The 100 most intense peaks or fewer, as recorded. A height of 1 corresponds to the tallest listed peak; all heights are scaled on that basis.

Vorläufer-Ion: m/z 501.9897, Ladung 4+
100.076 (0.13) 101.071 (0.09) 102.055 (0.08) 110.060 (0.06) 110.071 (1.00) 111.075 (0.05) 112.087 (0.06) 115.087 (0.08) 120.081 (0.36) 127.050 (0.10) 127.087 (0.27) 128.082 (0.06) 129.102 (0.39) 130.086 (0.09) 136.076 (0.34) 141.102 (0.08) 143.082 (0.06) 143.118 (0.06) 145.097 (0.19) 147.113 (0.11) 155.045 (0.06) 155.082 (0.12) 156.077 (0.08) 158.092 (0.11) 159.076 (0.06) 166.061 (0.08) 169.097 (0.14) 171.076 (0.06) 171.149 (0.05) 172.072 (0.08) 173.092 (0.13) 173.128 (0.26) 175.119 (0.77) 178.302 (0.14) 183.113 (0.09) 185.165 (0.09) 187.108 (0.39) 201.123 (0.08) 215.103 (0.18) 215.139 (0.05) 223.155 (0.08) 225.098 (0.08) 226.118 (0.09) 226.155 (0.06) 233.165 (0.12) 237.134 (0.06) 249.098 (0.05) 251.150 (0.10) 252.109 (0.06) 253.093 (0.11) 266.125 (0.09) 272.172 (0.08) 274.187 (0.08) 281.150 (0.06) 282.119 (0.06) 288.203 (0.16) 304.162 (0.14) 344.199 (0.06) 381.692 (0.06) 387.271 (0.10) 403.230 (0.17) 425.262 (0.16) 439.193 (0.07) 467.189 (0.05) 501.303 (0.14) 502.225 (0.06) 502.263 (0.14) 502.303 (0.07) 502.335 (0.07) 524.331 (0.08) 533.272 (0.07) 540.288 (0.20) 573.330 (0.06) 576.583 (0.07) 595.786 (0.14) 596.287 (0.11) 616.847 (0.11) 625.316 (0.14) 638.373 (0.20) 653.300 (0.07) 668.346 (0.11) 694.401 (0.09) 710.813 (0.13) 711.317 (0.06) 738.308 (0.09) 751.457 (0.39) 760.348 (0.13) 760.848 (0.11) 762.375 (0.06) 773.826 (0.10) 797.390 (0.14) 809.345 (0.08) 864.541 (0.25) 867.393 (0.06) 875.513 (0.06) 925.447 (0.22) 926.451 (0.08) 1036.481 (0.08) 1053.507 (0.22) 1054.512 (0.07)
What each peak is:
101.07,imm Q
102.06,imm E
110.07,imm H
111.08,imm H isotope
112.09,imm R-17
145.10,a2
155.08,b2-18
158.09,y1-17
173.09,b2
175.12,y1
304.16,y2
403.23,y3
467.19,int(VDDH)
540.29,y4
595.79,y9(2+)
596.29,y9(2+) isotope
653.30,y10(2+)
668.35,y5
710.81,y11(2+)
711.32,y11(2+) isotope
760.35,y12(2+)
760.85,y12(2+) isotope
797.39,y6
867.39,y14(2+)
925.45,y7
926.45,y7 isotope
1036.48,y8-17
1053.51,y8
1054.51,y8 isotope
What it could be: {"ATVDVVDDHQQEQHVER": "99%"}
Mods: none
Chemical formula: C82H129N27O32
Precursor mass error: -0.0 ppm
Cleavages seen: 14 of 16
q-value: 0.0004
Source protein: Class II aldolase/adducin N-terminal domain-containing protein (O3P69_017612, A0AAW0TXE0)
Residues: 624-640

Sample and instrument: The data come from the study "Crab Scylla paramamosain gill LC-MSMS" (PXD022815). Taxon: Scylla paramamosain. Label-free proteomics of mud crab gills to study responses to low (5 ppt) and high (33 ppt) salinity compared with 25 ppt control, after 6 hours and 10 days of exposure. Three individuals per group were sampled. The sample was digested using trypsin. Instrument = Orbitrap Fusion Lumos; fragmentation = HCD.